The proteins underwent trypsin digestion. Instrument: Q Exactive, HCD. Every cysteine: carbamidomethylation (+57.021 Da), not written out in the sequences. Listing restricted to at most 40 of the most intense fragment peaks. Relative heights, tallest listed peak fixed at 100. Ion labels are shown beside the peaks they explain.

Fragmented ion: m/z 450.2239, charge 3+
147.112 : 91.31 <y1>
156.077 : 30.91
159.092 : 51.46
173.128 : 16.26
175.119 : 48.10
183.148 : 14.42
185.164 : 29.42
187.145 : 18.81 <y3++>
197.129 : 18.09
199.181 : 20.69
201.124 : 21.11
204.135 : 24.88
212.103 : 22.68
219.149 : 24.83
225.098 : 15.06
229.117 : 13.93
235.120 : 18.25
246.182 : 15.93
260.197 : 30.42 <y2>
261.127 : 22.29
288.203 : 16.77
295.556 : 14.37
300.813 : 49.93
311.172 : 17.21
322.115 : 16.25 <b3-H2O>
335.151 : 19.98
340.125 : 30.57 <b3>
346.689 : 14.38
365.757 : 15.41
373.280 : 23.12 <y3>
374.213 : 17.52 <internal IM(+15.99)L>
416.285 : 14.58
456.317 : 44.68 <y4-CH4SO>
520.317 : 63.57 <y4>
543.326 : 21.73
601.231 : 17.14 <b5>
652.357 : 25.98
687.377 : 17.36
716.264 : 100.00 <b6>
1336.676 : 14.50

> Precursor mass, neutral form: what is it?
1347.650 Da, i.e. (m/z − 1.00728) × 3.

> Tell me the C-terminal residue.
Lysine (K).

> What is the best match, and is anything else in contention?
DSHFNDIM(+15.99)LLK (prob. 0.99)

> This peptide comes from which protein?
Mast cell protease 8 (Mcpt8, P97594), residues 103 to 113 (other genes whose proteins hold it: 2).

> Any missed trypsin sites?
No, none.

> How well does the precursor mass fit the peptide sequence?
Calc. m/z 450.2237, error +0.4 ppm.